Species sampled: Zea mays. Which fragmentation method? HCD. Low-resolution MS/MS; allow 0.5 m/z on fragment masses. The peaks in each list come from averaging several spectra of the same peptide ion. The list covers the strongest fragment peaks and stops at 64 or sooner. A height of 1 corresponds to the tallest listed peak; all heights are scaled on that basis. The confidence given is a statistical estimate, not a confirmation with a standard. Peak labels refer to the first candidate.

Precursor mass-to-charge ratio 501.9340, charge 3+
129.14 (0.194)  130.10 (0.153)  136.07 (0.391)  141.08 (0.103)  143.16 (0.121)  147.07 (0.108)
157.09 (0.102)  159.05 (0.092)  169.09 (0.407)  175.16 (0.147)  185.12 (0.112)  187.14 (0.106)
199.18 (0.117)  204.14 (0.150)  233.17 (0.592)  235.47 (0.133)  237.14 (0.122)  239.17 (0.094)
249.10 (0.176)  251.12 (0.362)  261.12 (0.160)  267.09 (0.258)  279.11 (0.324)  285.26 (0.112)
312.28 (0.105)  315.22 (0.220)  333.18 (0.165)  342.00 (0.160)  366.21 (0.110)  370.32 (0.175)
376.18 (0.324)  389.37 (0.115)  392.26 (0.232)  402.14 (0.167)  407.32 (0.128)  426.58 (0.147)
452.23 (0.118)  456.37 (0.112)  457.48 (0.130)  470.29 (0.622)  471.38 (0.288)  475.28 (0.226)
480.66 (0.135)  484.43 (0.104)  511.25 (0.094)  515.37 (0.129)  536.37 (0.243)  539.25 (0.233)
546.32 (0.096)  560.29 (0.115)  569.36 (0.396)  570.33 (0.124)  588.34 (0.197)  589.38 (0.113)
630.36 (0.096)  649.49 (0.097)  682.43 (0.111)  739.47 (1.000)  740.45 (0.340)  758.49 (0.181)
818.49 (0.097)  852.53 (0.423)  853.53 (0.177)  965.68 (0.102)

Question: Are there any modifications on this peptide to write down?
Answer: Yes, as follows: oxidation on M1.

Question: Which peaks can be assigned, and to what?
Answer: y1 +K = 147.07 | y2 +G = 204.14 | y3 +E = 333.18 | y4 +H = 470.29 | y5 +V = 569.36 | y6 +L = 682.43 | y6++ = 342.00 | y7 +G = 739.47 | y7++ = 370.32 | y8 +L = 852.53 | y9 +L = 965.68 | b2 +M(ox)I = 261.12 | b3 +D = 376.18 | b4 +Y = 539.25 | y1-H2O = 129.14 | y2-NH3 = 187.14 | y3-H2O = 315.22 | y4-H2O = 452.23 | a2 = 233.17 | a4 = 511.25 | y5++ or y8+++ = 285.26 | imm Y = 136.07 | y5 M+1 = 570.33 | y7 M+1 = 740.45 | y8 M+1 = 853.53

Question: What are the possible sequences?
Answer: M(ox)IDYLLGLVHEGK
Match confidence: almost certain
Close rivals: none found